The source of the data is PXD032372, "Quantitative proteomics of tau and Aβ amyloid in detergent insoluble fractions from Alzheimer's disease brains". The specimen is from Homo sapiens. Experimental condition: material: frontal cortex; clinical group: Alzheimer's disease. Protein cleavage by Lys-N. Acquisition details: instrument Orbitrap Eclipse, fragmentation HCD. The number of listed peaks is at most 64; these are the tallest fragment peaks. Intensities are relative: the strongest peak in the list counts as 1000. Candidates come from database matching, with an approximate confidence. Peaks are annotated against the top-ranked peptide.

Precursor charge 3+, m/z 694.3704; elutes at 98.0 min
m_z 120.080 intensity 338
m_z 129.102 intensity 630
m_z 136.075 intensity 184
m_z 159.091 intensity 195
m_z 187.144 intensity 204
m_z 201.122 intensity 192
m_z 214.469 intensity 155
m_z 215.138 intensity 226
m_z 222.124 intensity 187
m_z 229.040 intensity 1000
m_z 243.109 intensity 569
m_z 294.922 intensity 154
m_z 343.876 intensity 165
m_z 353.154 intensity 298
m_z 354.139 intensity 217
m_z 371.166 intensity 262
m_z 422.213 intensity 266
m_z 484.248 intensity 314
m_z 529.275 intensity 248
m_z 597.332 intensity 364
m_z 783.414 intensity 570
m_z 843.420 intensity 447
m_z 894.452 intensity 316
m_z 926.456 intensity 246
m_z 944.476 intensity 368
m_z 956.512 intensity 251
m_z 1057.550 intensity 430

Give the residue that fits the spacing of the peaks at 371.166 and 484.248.
The spacing comes out at 113.082. That corresponds to leucine or isoleucine (L/I), residue mass 113.084.

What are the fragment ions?
m/z 783.414: y6+
m/z 243.109: y2+
m/z 843.420: b7+
m/z 1057.550: b9+
m/z 597.332: y5+
m/z 894.452: y7-NH3+
m/z 484.248: y4+
m/z 353.154: y3-H2O+
m/z 422.213: b7++
m/z 371.166: y3+
m/z 956.512: b8+
m/z 529.275: b9++
m/z 215.138: internal IT
m/z 354.139: y3-NH3+
m/z 187.144: internal IT-CO
m/z 159.091: imm. W

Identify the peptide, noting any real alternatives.
KEKDNIDITLQWLIQHS
Match probability: 99%
Alternatives: n/a

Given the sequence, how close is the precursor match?
That is an error of -2.8 ppm, since the calculated m/z is 694.3724.

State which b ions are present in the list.
b7, b8 and b9.

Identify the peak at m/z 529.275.
Peak m/z 529.275 -> b9++: the first 9 residues (KEKDNIDIT), charge 2+.

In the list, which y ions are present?
y2, y3, y4, y5 and y6.